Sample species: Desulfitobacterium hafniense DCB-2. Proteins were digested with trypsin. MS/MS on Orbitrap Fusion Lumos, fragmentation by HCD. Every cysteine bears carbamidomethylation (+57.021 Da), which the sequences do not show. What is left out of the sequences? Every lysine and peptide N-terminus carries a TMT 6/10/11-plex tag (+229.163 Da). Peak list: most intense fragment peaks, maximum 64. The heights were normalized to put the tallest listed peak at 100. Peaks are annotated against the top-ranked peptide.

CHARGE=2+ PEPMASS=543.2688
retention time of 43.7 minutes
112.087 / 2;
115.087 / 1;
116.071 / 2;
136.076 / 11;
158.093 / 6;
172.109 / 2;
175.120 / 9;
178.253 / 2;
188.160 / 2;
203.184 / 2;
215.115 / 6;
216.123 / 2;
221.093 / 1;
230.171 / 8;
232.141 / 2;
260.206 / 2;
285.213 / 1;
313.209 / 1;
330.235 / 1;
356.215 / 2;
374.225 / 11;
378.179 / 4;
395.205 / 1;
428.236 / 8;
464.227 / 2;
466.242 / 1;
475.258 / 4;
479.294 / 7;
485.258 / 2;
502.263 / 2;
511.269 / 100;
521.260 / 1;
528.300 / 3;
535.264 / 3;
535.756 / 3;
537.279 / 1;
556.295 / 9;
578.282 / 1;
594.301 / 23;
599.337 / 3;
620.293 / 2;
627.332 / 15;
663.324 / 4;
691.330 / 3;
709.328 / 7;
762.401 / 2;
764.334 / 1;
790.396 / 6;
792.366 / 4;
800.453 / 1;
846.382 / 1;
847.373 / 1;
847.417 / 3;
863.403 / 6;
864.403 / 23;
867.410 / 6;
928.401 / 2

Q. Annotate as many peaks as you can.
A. 175.120 [y1 +R], 232.141 [y2 +G], 395.205 [y3 +Y], 466.242 [y4 +A], 537.279 [y5 +A], 594.301 [y6 +G], 709.328 [y7 +D], 620.293 [b4], 691.330 [b5 +A], 158.093 [y1-NH3], 215.115 [y2-NH3], 378.179 [y3-NH3], 428.236 [b2-CH4SO], 485.258 [b3-CH4SO], 556.295 [b4-CH4SO], 627.332 [b5-CH4SO], 790.396 [b6-CH4SO], 847.417 [b7-CH4SO], 521.260 [a3], 511.269 [prec-CH4SO++], 112.087 [immonium R-NH3], 136.076 [immonium Y], 230.171 [tag ion]

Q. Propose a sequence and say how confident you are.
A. M[Oxidation]DGAAYGR - near certain, 99%

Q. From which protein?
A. L-lactate permease (Dhaf_3390, B8G2Q8), residues 391 to 398.